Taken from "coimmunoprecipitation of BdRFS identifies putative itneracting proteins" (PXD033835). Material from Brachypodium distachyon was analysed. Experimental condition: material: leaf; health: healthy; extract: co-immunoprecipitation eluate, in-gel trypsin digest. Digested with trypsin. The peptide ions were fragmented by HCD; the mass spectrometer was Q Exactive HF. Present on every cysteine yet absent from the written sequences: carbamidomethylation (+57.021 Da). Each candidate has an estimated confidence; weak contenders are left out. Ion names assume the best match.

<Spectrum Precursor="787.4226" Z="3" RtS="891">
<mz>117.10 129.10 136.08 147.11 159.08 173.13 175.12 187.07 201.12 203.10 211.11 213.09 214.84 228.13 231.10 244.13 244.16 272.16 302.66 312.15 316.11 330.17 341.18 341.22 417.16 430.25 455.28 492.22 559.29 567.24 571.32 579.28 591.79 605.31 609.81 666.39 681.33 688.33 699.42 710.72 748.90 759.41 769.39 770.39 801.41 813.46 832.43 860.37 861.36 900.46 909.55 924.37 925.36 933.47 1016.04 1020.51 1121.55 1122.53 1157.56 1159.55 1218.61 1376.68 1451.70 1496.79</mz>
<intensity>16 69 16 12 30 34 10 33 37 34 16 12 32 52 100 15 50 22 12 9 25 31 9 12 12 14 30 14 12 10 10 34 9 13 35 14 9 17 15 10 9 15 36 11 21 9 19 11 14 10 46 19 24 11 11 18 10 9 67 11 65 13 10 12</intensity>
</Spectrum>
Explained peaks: 147.11 -> y1, 244.16 -> y2, 571.32 -> y6, 699.42 -> y7, 909.55 -> y9, 455.28 -> y9(2+), 1496.79 -> y14, 748.90 -> y14(2+), 1016.04 -> y18(2+), 231.10 -> b2, 330.17 -> b3, 1451.70 -> b12, 129.10 -> y1-H2O, 213.09 -> b2-H2O, 312.15 -> b3-H2O, 1157.56 -> b10-H2O, 579.28 -> b10-H2O(2+), 203.10 -> a2, 341.18 -> internal KPD, 136.08 -> immonium Y
Best candidate: TEVYDKKPDVFEPLKAGQAPK
Estimated probability: 90%
PTMs: none; Theoretical neutral mass: 2359.2424 Da; Mass error: +1.5 ppm; Bonds covered: 8 of 20; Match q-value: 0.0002; Measured neutral mass: 2359.246 Da; Order not shown by the fragments: T1-E2, Y4-K7, P8-E12, P13-L14, A16-A19